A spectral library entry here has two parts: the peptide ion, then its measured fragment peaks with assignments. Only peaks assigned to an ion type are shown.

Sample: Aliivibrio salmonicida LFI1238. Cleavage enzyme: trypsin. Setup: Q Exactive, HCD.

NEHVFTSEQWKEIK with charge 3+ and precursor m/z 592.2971
129.102	100	y1-H2O
130.086	43	y1-NH3
147.113	58	y1
159.092	45	Imm-W
199.071	17	int(SE-H2O)
209.140	39	int(HV-CO)
216.098	28	a2
217.082	10	int(SE)
219.149	12	int(VF-CO)
226.082	13	b2-H2O
237.134	40	int(HV)
242.186	9	y2-H2O
244.093	9	b2
247.144	8	int(VF)
249.098	18	int(EH-H2O)
260.197	69	y2
267.108	11	int(EH)
315.181	14	int(WK)
363.141	36	b3-H2O
364.125	13	b3-NH3
371.228	29	y3-H2O
381.151	64	b3
389.239	16	y3
407.234	11	y6-H2O²⁺
407.726	10	y6-NH3²⁺
444.224	12	int(WKE)
452.224	10	a4
463.192	9	b4-NH3
480.220	38	b4
511.269	14	y12³⁺
517.334	28	y4
574.801	9	y9²⁺
627.288	16	b5
648.334	14	y10²⁺
648.836	15	y10²⁺ isotope
697.868	11	y11²⁺
703.413	32	y5
710.325	10	b6-H2O
728.337	10	b6
766.397	10	y12²⁺
797.354	8	b7-H2O
814.449	12	y6-NH3
831.471	13	y6
944.411	8	b8
960.512	8	y7
1047.546	13	y8
1072.468	10	b9
1148.595	9	y9
1295.662	10	y10
Estimated confidence: 99%

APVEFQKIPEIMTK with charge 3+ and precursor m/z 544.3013
120.081	32	Imm-F
129.102	75	y1-H2O
130.086	15	y1-NH3
141.102	37	a2
147.113	27	y1
169.097	33	b2
169.133	39	int(PV-CO)
197.128	22	int(PV)
199.108	11	int(PE-CO)
201.123	11	int(VE-CO)
227.102	31	int(PE)
229.118	12	int(VE)
230.149	7	y2-H2O
248.160	21	y2
257.161	6	int(QK)
268.165	7	b3
276.134	17	int(FQ)
326.171	20	int(PVE)
340.186	32	int(IPE)
359.693	25	y6²⁺
379.200	26	y3
397.207	10	b4
471.227	8	int(PEIM)
473.240	9	int(PVEF)
492.285	22	y4
601.298	10	int(PVEFQ)
621.327	9	y5
672.334	8	b6
682.365	8	y11²⁺
700.368	8	y6-H2O
718.379	100	y6
729.391	9	int(PVEFQK)
731.901	8	y12²⁺
800.427	9	b7
831.462	12	y7
959.561	6	y8
Estimated confidence: 99%

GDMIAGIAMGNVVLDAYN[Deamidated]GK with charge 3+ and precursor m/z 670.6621
147.113	71	y1
186.124	37	y2-H2O
204.134	100	y2
242.149	61	int(IAG)
271.141	31	int(GNV)
300.155	22	int(LDA)
304.096	89	b3
312.228	27	int(VVL)
319.161	87	y3
328.188	23	int(VLD)
482.225	40	y4
553.261	74	y5
668.288	79	y6
781.372	92	y7
880.440	85	y8
1150.577	23	y11
Estimated confidence: 99%